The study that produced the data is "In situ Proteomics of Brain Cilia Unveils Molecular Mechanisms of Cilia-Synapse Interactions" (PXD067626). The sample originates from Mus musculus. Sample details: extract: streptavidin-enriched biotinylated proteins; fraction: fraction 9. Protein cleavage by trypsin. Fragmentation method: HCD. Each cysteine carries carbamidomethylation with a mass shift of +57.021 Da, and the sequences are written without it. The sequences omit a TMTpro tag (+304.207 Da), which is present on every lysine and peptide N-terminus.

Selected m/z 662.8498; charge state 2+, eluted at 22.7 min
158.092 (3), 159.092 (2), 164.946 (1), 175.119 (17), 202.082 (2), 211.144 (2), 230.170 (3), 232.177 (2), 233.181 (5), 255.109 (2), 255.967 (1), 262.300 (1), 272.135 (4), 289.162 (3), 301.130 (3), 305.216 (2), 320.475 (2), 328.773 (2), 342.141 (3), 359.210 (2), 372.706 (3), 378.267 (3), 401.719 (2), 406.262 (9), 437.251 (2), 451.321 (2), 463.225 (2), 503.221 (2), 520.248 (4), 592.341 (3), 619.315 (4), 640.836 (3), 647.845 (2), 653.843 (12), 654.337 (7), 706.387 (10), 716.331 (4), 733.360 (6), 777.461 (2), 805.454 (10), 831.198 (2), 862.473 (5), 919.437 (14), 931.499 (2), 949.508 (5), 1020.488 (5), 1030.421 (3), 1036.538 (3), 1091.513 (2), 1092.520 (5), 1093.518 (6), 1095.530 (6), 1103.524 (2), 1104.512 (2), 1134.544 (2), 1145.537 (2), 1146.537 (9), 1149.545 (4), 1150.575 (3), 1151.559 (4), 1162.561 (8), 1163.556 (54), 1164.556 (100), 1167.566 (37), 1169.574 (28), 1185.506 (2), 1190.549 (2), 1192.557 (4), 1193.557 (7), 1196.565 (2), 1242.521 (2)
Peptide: TWNVGSSNR
Probability correct: 99%
Calculated mass: 1323.6856 Da
Precursor error: -0.4 ppm
Bond coverage: 8 of 8
Protein match: Phosphatidylinositol 3-kinase regulatory subunit alpha (Pik3r1, P26450)
Location: 623-631
Species: Mus musculus
Precursor neutral mass: 1323.685 Da
Residues whose order the peaks leave open: none
Peak identities: {"158.092": "y1-NH3", "159.092": "imm(W)", "175.119": "y1", "272.135": "y2-NH3", "289.162": "y2", "305.216": "cleaved tag", "378.267": "a1", "406.262": "b1", "463.225": "y4", "503.221": "y5-NH3", "520.248": "y5", "592.341": "b2", "619.315": "y6", "653.843": "precursor-H2O++", "654.337": "precursor-NH3++", "706.387": "b3", "716.331": "y7-NH3", "733.360": "y7", "777.461": "a4", "805.454": "b4", "862.473": "b5", "919.437": "y8", "931.499": "b6-H2O", "949.508": "b6", "1036.538": "b7", "1150.575": "b8"}